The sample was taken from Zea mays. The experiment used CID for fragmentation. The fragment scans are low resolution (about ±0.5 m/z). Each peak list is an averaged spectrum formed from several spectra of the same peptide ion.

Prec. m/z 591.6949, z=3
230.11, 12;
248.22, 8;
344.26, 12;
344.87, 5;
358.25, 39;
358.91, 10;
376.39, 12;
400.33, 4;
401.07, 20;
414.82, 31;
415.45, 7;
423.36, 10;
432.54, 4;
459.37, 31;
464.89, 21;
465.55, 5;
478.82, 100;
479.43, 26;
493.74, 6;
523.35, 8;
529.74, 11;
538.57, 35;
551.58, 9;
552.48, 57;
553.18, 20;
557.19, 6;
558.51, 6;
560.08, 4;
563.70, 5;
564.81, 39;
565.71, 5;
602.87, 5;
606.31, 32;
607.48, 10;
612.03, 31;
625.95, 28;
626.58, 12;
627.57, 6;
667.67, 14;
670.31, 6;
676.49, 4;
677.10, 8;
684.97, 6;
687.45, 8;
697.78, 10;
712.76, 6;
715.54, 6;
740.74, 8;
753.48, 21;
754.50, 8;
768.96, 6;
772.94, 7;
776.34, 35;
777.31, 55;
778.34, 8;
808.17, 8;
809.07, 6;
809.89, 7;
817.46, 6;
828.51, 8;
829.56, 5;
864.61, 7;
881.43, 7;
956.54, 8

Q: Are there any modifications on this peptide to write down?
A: Yes. Modification list: a TMT 6/10/11-plex tag on the N-terminus, a TMT 6/10/11-plex tag on K1, oxidation on M8 and a TMT 6/10/11-plex tag on K9.

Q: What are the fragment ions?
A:
358.25	b(3)^2 or y(1)-H2O
376.39	y(1)
414.82	b(4)^2
478.82	b(5)^2
523.35	y(2)
529.74	y(6)^2
552.48	b(6)^2
625.95	b(7)^2
670.31	y(3)
687.45	a(3)
715.54	b(3)
817.46	y(4)
828.51	b(4)
829.56	b(4) iso1
956.54	b(5)

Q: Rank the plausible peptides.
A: (+229.16)-K(+229.16)GAIQFFM(+15.99)K(+229.16)
Assignment confidence: 99%

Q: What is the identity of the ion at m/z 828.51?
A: For m/z 828.51, the assignment is b(4): the first 4 residues (KGAI), charge 1+.

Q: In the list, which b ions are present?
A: b3, b4, b5, b6 and b7.